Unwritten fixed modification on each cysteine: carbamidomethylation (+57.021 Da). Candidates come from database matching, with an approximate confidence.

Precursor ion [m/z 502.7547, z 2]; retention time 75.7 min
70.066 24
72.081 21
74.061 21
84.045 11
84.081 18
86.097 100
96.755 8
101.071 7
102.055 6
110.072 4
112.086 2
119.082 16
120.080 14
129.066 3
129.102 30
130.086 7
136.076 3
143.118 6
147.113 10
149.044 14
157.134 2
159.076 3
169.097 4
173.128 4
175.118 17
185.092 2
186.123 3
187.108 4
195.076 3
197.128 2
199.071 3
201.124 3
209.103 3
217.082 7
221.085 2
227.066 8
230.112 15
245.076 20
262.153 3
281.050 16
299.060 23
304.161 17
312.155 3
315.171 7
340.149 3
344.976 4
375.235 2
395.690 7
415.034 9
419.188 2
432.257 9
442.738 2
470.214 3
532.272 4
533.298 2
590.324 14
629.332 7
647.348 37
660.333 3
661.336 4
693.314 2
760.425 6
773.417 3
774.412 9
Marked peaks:
ion	m/z
y1 +R	175.118
y2 +S	262.153
y3 +L	375.235
y4 +G	432.257
y5 +T	533.298
y6 +G	590.324
y7 +G	647.348
y8 +I	760.425
b2 +ED	245.076
y7-18	629.332
y7-18(2+)	315.171
b2-18	227.066
b3-18	340.149
a1	102.055
a2	217.082
T immonium	74.061
E-18 immonium	84.045
L/I immonium	86.097
R-17 immonium	112.086
Proposed peptide: EDIGGTGLSR - confident, 99%
Modifications: none
Formula: C40H69N13O17
Theoretical neutral mass: 1003.4934 Da
Bonds covered: 8 of 9
From protein: Isobutyryl-CoA dehydrogenase, mitochondrial (TRIADDRAFT_33057, B3SC38)
Likely interfering peptide: TQLQLDER/2 at m/z 501.77, with b2 230.112, y2 304.161, y3 419.188, y4 532.272, y5 660.333, y6 773.417

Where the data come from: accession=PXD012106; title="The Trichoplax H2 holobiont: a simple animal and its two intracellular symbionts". The sample originates from Trichoplax sp. H2. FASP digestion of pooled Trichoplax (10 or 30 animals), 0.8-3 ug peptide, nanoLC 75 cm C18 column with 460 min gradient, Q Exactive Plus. Recorded for this sample: material: whole animals. The peptides result from digestion with trypsin. MS/MS fragmentation: HCD.